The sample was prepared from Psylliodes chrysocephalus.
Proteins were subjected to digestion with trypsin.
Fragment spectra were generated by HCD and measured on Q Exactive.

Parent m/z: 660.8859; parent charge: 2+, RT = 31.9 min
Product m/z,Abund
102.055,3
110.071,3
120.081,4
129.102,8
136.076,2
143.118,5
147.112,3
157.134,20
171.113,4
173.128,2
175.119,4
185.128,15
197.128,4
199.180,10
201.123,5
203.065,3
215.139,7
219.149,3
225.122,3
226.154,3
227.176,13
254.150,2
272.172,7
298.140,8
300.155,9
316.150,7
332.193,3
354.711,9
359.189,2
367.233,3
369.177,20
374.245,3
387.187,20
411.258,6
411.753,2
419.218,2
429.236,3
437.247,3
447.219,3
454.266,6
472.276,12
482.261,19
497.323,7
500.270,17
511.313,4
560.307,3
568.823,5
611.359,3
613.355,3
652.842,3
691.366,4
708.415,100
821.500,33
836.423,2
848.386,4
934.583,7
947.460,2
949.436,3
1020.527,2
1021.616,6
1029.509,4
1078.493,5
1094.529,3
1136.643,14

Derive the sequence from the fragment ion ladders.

For the precursor at m/z 660.8859 in charge state 2+, the neutral mass is 1319.757 Da.

We read the y series from the C-terminus, starting from water plus a proton (19.018):
y1 175.119: +156.101 = R
y2 272.172: +97.053 = P
y4 497.323: +225.151 = possibly K + P (order not shown)
y5 611.359: +114.036 = N
y6 708.415: +97.056 = P
y7 821.500: +113.085 = L/I
y8 934.583: +113.083 = L/I
y9 1021.616: +87.033 = S
y10 1136.643: +115.027 = D
Delta mass, final y ion to intact peptide (MH+): 184.12 = possibly A + L/I (order not shown)

b series, reading in from the N-terminus, initial value a proton (1.007):
b2 185.128: +184.121 = possibly A + L/I (order not shown)
b3 300.155: +115.027 = D
b4 387.187: +87.032 = S
b5 500.270: +113.083 = L/I
b6 613.355: +113.085 = L/I

These steps get as far as [184.121]DSLLPN[225.151]PR, leaving the gaps open. Each L may be isoleucine.

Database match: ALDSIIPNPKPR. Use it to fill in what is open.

184.121 Da is AL, whose residues add up to 184.121.
225.151 Da is PK, whose residues add up to 225.148.
Peptide mass: 1319.756 Da (calculated).

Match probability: 99%
Fragment assignments: y1 = 175.119 | y2 = 272.172 | y4 = 497.323 | y5 = 611.359 | y6 = 708.415 | y6²⁺ = 354.711 | y7 = 821.500 | y7²⁺ = 411.258 | y8 = 934.583 | y9 = 1021.616 | y9²⁺ = 511.313 | y10 = 1136.643 | y10²⁺ = 568.823 | b2 = 185.128 | b3 = 300.155 | b4 = 387.187 | b5 = 500.270 | b6 = 613.355 | y10-NH3²⁺ = 560.307 | b4-H2O = 369.177 | b5-H2O = 482.261 | a2 = 157.134 | a4 = 359.189 | a5 = 472.276 | internal SI-CO = 173.128 | internal II-CO = 199.180 | internal SI = 201.123 | internal DS = 203.065 | internal PK = 226.154 | internal II = 227.176 | internal LDS-H2O = 298.140 | internal LDS = 316.150 | internal LDSI = 429.236